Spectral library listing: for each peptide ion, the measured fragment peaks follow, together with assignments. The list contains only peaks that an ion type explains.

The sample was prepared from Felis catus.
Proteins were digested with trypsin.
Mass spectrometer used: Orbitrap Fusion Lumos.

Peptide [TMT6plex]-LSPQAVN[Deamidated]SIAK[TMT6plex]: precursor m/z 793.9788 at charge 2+
230.169; 100 = tag ion
315.258; 15 = a1+
343.253; 43 = b1+
376.275; 37 = y1+
430.285; 29 = b2+
447.312; 21 = y2+
560.394; 13 = y3+
647.427; 52 = y4+
726.432; 26 = b5+
762.450; 20 = y5+
784.978; 15 = precursor-H2O++
940.525; 30 = b7+
1157.670; 20 = y9+
Chance of being right: 99%

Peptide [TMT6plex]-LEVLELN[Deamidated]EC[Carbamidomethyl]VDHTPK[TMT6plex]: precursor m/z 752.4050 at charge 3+
110.071; 32 = H immonium
133.043; 9 = C(cam) immonium
230.170; 48 = tag ion
343.254; 10 = b1+
347.215; 19 = y4-H2O++
375.132; 8 = int. C[Carbamidomethyl]VD
376.275; 34 = y1+
472.296; 21 = b2+
473.328; 100 = y2+
571.364; 24 = b3+
574.375; 31 = y3+
656.455; 7 = a4+
684.447; 23 = b4+
693.421; 8 = y4-H2O+
711.432; 17 = y4+
746.402; 8 = precursor-H2O+++
746.734; 12 = precursor-NH3+++
813.489; 46 = b5+
826.463; 12 = y5+
926.572; 31 = b6+
1041.600; 22 = b7+
1170.641; 17 = b8+
1544.754; 12 = b11+
Chance of being right: 99%

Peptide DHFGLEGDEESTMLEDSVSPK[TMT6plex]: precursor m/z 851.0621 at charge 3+
102.055; 7 = E immonium
104.053; 11 = M immonium
110.071; 12 = H immonium
215.139; 6 = int. LE-CO
230.170; 53 = tag ion
243.134; 6 = int. LE
253.093; 15 = b2+
376.276; 63 = y1+
400.161; 7 = b3+
427.178; 7 = b8-H2O++
473.329; 100 = y2+
542.350; 6 = y3-H2O+
560.362; 84 = y3+
570.265; 6 = b5+
659.429; 14 = y4+
699.306; 11 = b6+
746.464; 13 = y5+
861.490; 15 = y6+
871.360; 22 = b8+
1000.400; 12 = b9+
1129.446; 13 = b10+
1198.477; 14 = b11-H2O+
1299.515; 11 = b12-H2O+
1317.527; 14 = b12+
Chance of being right: 99%

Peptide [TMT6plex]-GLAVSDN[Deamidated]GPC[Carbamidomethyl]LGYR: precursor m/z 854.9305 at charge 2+
136.075; 4 = Y immonium
175.118; 17 = y1+
230.169; 33 = tag ion
287.191; 17 = b1+
372.281; 13 = a2+
400.275; 15 = b2+
471.311; 29 = b3+
570.379; 18 = b4+
772.439; 19 = b6+
822.390; 98 = y7+
823.394; 100 = y7+ M+1
887.465; 43 = b7+
937.414; 18 = y8+
944.478; 8 = b8+
Chance of being right: 99%

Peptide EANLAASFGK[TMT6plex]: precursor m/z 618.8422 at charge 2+
120.080; 5 = F immonium
173.091; 5 = a2+
183.076; 14 = b2-H2O+
185.128; 3 = int. LA
186.086; 6 = int. AN
200.138; 9 = int. NL-CO
201.086; 11 = b2+
228.133; 12 = int. NL
230.169; 31 = tag ion
297.118; 43 = b3-H2O+
299.170; 12 = int. ANL
315.129; 40 = b3+
370.208; 3 = int. ANLA
376.274; 25 = y1+
400.217; 8 = a4+
410.202; 13 = b4-H2O+
411.185; 2 = b4-NH3+
428.212; 8 = b4+
433.296; 59 = y2+
471.253; 3 = a5+
481.239; 4 = b5-H2O+
482.223; 4 = b5-NH3+
499.249; 7 = b5+
570.288; 3 = b6+
580.364; 48 = y3+
649.388; 3 = y4-H2O+
667.395; 93 = y4+
720.418; 6 = y5-H2O+
738.432; 100 = y5+
791.460; 6 = y6-H2O+
809.468; 72 = y6+
922.551; 7 = y7+
1036.589; 3 = y8+
Chance of being right: 99%